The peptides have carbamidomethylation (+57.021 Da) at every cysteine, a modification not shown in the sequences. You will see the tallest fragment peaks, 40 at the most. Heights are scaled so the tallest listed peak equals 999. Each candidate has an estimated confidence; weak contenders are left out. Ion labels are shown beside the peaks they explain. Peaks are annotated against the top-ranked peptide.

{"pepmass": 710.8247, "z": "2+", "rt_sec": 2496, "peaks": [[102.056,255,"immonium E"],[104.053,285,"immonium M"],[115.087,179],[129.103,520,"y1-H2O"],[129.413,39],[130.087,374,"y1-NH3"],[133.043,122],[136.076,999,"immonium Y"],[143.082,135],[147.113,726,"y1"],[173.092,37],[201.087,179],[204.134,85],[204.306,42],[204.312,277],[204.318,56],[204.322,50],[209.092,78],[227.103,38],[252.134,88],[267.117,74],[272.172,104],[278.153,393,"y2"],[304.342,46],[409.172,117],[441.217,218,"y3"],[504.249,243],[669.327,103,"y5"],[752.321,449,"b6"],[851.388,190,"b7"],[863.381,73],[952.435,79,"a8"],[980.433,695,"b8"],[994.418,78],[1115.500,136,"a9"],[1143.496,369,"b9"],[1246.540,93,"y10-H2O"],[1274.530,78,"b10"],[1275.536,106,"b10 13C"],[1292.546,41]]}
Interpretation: RYTSEDVEYMK
Certainty: near certain
Elemental formula: C61H93N15O22S | Precursor mass error: +0.6 ppm | Share of listed intensity explained: 74% | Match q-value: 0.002 | Residues the ladder does not order: R1-D6

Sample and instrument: Proteolytic enzyme: trypsin. The measurements were made on Q Exactive.